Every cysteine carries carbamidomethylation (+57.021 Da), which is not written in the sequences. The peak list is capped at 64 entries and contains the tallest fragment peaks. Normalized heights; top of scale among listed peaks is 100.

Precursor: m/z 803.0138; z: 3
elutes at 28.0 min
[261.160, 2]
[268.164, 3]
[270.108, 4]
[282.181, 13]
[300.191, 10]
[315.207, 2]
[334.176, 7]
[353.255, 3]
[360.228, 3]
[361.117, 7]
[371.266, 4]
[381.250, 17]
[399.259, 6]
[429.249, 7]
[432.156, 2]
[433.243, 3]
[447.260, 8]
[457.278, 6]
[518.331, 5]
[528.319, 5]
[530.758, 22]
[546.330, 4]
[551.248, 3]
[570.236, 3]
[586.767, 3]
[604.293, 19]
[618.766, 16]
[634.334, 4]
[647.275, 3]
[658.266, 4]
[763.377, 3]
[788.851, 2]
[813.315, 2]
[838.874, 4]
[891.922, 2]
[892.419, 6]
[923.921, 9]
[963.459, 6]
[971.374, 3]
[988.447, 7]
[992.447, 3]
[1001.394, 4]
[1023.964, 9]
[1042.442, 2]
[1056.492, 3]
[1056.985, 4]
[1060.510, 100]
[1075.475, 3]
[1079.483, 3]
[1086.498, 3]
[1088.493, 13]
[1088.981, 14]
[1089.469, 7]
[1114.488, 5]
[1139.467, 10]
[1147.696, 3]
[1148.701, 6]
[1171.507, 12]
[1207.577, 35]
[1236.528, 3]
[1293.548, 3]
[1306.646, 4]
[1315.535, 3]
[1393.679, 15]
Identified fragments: no assignments
Candidate sequences: none found

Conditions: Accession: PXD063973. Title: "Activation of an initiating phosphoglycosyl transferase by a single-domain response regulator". Species sampled: Myxococcus xanthus DK 1622. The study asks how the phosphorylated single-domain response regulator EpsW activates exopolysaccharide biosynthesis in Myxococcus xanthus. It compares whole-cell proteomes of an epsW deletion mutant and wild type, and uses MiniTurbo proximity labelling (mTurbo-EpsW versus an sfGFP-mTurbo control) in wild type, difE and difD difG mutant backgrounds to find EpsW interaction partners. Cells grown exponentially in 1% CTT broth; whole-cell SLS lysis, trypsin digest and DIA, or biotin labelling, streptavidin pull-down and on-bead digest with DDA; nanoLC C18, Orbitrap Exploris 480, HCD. Conditions of this sample: strain: DK1622 background; material: cells. Cleavage enzyme: trypsin. Instrument: Orbitrap Exploris 480, HCD.